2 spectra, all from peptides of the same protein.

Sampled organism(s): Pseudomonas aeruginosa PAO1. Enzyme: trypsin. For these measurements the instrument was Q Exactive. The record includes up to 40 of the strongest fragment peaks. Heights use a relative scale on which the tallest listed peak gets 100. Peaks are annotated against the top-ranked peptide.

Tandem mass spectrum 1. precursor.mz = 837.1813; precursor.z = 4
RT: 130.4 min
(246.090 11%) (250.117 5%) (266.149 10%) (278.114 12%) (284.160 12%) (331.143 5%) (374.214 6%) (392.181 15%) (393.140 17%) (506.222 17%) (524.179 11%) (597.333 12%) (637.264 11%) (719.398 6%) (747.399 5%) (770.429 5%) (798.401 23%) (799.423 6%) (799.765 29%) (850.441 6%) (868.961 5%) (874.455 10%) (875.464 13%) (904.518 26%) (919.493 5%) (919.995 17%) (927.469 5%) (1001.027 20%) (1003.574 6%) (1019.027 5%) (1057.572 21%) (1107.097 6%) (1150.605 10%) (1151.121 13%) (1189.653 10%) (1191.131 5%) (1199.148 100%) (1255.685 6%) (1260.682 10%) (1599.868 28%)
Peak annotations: 719.398 [y6], 904.518 [y8 +GK], 1003.574 [y9 +V], 1189.653 [y10 +W], 1260.682 [y11 +A], 1599.868 [y14 +PEI], 868.961 [y15 2+ +H], 919.493 [y16 2+ +T], 1001.027 [y17 2+ +Y], 1057.572 [y18 2+ +I], 1107.097 [y19 2+ +V], 1150.605 [y20 2+ +S], 1199.148 [y21 2+ +P], 799.765 [y21 3+], 1255.685 [y22 2+ +I], 331.143 [b3 +AQM], 246.090 [internal-MN], 250.117 [internal-NY-CO], 266.149 [internal-PSV-H2O], 278.114 [internal-NY], 284.160 [internal-PSV], 392.181 [internal-YDL], 393.140 [internal-NYD], 506.222 [internal-NYDL], 524.179 [internal-MNYD]
Peptide: AQMNYDLIPSVIYTHPEIAWVGKTEQTLK
Chance of being right: 0.90

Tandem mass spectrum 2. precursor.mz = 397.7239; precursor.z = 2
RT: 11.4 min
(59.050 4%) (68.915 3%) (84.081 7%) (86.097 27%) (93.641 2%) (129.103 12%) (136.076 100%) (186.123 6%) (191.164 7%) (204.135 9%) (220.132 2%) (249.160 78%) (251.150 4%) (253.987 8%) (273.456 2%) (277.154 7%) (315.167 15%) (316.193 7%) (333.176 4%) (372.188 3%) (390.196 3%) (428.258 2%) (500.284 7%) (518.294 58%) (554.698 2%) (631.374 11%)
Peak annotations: 204.135 [y2 +GK], 333.176 [y3 +E], 518.294 [y5 +GK], 631.374 [y6 +I], 316.193 [y6 2+], 277.154 [b2 +YI], 129.103 [y1-H2O], 186.123 [y2-H2O], 315.167 [y3-H2O], 500.284 [y5-H2O], 249.160 [a2], 372.188 [internal-GKEG], 84.081 [immonium K-NH3], 86.097 [immonium L/I], 136.076 [immonium Y]
Peptide: YIGKEGK
Chance of being right: 0.95

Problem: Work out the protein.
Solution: Dihydrolipoyl dehydrogenase (lpdG, Q9I3D1).

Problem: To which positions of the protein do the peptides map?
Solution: YIGKEGK (36-42), AQMNYDLIPSVIYTHPEIAWVGKTEQTLK (346-374).

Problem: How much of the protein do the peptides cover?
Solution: Residues covered: 36; residues in the protein: 478; coverage: 8%.